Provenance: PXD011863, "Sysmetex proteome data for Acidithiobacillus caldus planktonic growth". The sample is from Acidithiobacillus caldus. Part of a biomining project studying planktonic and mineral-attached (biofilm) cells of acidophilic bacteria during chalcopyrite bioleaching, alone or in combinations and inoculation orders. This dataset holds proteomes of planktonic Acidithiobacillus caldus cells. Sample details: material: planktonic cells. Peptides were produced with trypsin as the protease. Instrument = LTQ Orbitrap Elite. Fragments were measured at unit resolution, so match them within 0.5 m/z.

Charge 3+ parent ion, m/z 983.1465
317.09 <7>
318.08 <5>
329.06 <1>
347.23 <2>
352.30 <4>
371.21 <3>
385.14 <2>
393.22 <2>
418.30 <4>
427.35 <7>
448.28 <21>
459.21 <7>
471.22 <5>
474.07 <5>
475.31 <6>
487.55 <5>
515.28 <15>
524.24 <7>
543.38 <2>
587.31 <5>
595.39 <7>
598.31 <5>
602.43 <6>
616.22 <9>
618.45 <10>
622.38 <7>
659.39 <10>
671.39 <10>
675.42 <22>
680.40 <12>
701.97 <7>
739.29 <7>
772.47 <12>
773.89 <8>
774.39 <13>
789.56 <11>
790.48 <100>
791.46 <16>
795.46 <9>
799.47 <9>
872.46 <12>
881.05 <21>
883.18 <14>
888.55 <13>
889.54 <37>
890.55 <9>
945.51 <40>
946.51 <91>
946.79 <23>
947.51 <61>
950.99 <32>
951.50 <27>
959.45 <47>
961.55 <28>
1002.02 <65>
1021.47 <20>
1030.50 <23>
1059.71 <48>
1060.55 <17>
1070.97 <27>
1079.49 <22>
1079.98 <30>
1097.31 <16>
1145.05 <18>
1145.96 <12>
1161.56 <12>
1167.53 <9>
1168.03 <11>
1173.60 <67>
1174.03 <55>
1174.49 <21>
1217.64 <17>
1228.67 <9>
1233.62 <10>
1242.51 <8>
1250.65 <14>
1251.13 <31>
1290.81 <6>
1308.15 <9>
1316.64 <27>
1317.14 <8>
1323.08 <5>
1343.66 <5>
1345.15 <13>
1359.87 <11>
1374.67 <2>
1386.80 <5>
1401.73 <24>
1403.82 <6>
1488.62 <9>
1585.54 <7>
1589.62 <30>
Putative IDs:
1. ADTNLSGPGYANQIDAWNLGVN(deam)GGLMGIK | 0.85
2. ADTNLSGPGYANQIDAWN(deam)LGVNGGLMGIK | 0.10
The peaks do not settle the modification site.
Calculated mass: 2946.4182 Da
Mass error: -0.2 ppm
Source protein: Porin (BAE27_08655, A0A1E7YM41)
Residues: 250-278
Protein's organism: Acidithiobacillus caldus
Stretches of unproven order: A1-L5, P8-A11, Q13-I14, D15-A16, G24-L25, G27-K29
Annotated peaks (first sequence): 317.09 = y3; 448.28 = y4; 618.45 = y6; 675.42 = y7; 790.48 = y8; 889.54 = y9; 946.51 = y10; 474.07 = y10++; 1059.71 = y11; 587.31 = y12++; 1359.87 = y13; 680.40 = y13++; 773.89 = y15++; 950.99 = y18++; 1145.05 = y22++; 1174.03 = y23++; 515.28 = b5; 602.43 = b6; 659.39 = b7; 1161.56 = b12; 701.97 = b14++; 1079.98 = b21++; 1250.65 = b25++; 543.38 = y5-H2O; 772.47 = y8-H2O; 872.46 = y9-NH3; 385.14 = b4-NH3; 739.29 = b8-NH3; 959.45 = b10-NH3; 791.46 = y8 M+1; 890.55 = y9 M+1; 1060.55 = y11 M+1